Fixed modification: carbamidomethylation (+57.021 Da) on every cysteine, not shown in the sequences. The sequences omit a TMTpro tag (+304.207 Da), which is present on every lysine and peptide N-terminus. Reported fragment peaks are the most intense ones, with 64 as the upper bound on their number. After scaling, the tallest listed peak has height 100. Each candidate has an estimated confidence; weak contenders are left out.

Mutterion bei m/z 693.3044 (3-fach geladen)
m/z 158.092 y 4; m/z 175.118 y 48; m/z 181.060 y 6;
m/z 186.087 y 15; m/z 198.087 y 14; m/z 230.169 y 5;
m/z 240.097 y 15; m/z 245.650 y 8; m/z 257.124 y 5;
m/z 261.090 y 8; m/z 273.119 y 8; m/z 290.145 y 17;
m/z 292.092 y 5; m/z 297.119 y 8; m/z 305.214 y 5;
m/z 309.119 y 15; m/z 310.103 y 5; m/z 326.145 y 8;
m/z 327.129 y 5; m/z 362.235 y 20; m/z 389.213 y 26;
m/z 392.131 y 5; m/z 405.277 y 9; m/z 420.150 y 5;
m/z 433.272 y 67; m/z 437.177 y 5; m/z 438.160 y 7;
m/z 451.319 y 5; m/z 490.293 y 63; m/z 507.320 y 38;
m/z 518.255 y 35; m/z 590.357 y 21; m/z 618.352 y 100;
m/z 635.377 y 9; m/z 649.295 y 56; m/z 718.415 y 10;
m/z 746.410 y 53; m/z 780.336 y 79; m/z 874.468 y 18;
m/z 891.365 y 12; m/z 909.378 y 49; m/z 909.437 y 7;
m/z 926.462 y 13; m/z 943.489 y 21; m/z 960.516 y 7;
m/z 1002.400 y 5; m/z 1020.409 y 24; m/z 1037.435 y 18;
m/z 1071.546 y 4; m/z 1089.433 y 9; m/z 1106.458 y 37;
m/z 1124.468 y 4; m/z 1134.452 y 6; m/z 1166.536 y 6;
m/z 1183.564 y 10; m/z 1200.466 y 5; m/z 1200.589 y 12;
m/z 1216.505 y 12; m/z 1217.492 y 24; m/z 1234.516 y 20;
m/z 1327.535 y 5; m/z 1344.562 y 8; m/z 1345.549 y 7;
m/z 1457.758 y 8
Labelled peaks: y1-NH3 = 158.092 | y1 = 175.118 | internal GQ = 186.087 | internal QQ = 257.124 | internal EM = 261.090 | y2-NH3 = 273.119 | y2 = 290.145 | tag ion = 305.214 | b1 = 362.235 | y3 = 389.213 | internal EMM = 392.131 | a2 = 405.277 | b2 = 433.272 | b3 = 490.293 | y4 = 518.255 | a4 = 590.357 | b4 = 618.352 | y5 = 649.295 | a5 = 718.415 | b5 = 746.410 | y6 = 780.336 | b6 = 874.468 | y7-H2O = 891.365 | y7 = 909.378 | b7-H3PO4 = 943.489 | y8-NH3 = 1020.409 | y8 = 1037.435 | b8-H3PO4 = 1071.546 | y9-H3PO4 = 1106.458 | b9-H3PO4 = 1200.589 | y10-H3PO4 = 1234.516
Ranked matches:
1. GAGQQQS[+79.9663]QEMMEVDR (prob. 99%)
Mods: phosphorylation on S7
Monoisotopic mass: 2076.8930 Da
Explained intensity: 75%
Bond coverage: 14 of 14
Protein: Protein phosphatase 1 regulatory subunit 7 (Ppp1r7, Q5HZV9)
Residues: 6-20
Order not shown by the fragments: none

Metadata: Material from Rattus norvegicus was analysed. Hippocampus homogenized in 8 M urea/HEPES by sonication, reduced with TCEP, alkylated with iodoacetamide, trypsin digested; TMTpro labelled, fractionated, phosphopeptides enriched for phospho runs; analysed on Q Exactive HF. Conditions of this sample: material: hippocampus; time: aged (70 weeks old at start); extract: phosphopeptide enrichment; tmt mix: ethanol gavage and water gavage rats; fraction: 11. Digestion: trypsin. Mass spectrometer: Q Exactive HF.